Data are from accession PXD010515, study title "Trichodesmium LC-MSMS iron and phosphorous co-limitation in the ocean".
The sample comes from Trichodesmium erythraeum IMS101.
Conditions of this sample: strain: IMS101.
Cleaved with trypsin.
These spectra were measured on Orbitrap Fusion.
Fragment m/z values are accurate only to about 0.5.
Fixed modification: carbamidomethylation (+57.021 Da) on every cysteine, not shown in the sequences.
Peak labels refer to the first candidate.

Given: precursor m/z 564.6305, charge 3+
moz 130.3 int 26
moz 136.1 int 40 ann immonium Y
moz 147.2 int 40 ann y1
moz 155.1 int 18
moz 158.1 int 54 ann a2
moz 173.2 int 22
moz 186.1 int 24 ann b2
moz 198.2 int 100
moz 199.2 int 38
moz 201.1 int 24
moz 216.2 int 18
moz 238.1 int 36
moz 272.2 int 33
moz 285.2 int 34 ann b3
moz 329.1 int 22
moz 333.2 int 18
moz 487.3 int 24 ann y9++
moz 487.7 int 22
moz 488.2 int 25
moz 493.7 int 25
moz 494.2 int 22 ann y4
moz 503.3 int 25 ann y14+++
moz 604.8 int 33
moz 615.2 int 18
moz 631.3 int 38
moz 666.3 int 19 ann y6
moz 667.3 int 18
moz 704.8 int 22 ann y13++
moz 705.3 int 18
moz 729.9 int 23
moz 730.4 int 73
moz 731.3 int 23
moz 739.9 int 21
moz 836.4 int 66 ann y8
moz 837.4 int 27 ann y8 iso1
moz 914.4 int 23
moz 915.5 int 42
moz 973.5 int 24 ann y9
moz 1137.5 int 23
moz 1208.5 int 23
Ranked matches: {"NAVSIAYHGIGDSFLK": "very high"}
Modified residues: none
Formula: C77H118N20O23
Calculated monoisotopic mass: 1690.8679 Da
Precursor mass error: +1.1 ppm
Matched intensity: 34%
Bonds covered: 7 of 15
Protein: Tetratricopeptide TPR_2 (Tery_0607, Q118M3)
Organism: Trichodesmium erythraeum
Precursor neutral mass: 1690.870 Da